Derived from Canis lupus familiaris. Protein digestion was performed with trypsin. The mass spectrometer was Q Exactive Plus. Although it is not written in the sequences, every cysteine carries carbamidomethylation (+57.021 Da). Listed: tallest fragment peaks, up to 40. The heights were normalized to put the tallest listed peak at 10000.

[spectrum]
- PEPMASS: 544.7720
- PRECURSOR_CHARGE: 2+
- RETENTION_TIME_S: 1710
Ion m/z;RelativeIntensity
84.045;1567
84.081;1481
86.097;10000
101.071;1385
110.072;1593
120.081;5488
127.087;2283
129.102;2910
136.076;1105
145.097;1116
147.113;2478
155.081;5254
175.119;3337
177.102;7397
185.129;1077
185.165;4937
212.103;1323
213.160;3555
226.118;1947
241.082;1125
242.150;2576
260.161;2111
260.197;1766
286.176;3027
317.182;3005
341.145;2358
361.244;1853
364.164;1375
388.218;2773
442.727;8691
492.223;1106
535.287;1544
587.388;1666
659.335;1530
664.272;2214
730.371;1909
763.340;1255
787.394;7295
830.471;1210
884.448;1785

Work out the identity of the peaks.
y1+ = 147.113, y2+ = 260.161, y3+ = 317.182, y4+ = 388.218, y7+ = 659.335, y8+ = 730.371, y9+ = 787.394, y10+ = 884.448, y10++ = 442.727, y1-H2O+ = 129.102, y2-H2O+ = 242.150, a2+ = 177.102, internal PGA = 226.118, internal PGAD = 341.145, immonium K-NH3 = 84.081, immonium F = 120.081

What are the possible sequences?
GFPGADGVAGP[Oxidation]K (fairly high, 90%)